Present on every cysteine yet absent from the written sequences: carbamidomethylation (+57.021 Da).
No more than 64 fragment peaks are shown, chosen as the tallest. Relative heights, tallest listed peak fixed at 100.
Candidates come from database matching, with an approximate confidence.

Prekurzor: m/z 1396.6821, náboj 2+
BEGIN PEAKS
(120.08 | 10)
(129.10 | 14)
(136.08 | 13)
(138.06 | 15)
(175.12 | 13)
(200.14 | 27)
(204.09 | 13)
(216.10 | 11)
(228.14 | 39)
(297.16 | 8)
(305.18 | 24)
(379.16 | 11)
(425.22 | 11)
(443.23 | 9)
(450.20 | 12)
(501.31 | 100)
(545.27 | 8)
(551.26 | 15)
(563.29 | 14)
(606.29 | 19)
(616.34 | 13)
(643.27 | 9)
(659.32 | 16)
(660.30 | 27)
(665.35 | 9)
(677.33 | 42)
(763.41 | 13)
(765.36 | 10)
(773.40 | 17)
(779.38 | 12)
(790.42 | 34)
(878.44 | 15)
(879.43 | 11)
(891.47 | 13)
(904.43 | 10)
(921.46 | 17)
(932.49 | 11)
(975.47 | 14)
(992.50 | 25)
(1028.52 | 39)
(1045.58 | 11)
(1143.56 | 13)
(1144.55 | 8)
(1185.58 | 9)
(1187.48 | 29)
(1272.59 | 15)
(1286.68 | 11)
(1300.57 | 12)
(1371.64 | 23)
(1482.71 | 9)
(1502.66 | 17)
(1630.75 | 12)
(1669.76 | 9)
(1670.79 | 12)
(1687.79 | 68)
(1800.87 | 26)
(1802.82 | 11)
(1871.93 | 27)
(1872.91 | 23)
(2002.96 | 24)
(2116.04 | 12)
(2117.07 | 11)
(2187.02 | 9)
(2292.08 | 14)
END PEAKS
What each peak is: y3 = 305.18 | y5 = 501.31 | y6 = 616.34 | y7 = 763.41 | y8 = 891.47 | y9 = 1028.52 | y10 = 1143.56 | y11 = 1272.59 | y14 = 1630.75 | y15 = 1687.79 | y16 = 1800.87 | y17 = 1871.93 | y18 = 2002.96 | y19 = 2116.04 | b2 = 228.14 | b4 = 443.23 | b5 = 606.29 | b6 = 677.33 | b7 = 790.42 | b8 = 921.46 | b9 = 992.50 | b20 = 2292.08 | y1-H2O = 129.10 | y13-NH3 = 1482.71 | y15-H2O = 1669.76 | b3-H2O = 297.16 | b4-H2O = 425.22 | b6-H2O = 659.32 | b6-NH3 = 660.30 | b7-NH3 = 773.40 | b8-NH3 = 904.43 | b9-NH3 = 975.47 | a2 = 200.14 | SQ internal = 216.10 | SQY internal = 379.16 | SQYA internal = 450.20 | Imm-F = 120.08 | Imm-Y = 136.08
Assignment: NISQYAIMAIGMQVEDHQFDPVASK
Assignment confidence: 99%
Formula: C122H190N32O39S2
Calculated mass: 2791.3309 Da
Mass error: +6.7 ppm
Intensity explained: 70%
Observed mass: 2791.350 Da
Order not fixed by the main ion series: N1-I2, S3-Q4, M12-V14, P21-V22, A23-K25

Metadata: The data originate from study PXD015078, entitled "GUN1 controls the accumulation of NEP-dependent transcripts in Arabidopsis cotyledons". The sample material stems from Arabidopsis thaliana. Recorded for this sample: strain: Col-0; genotype: wild type; material: seedlings (cotyledons); treatment: lincomycin; time: 6 days after sowing; extract: soluble protein fraction. Digestion enzyme: trypsin. For these measurements the instrument was Q Exactive.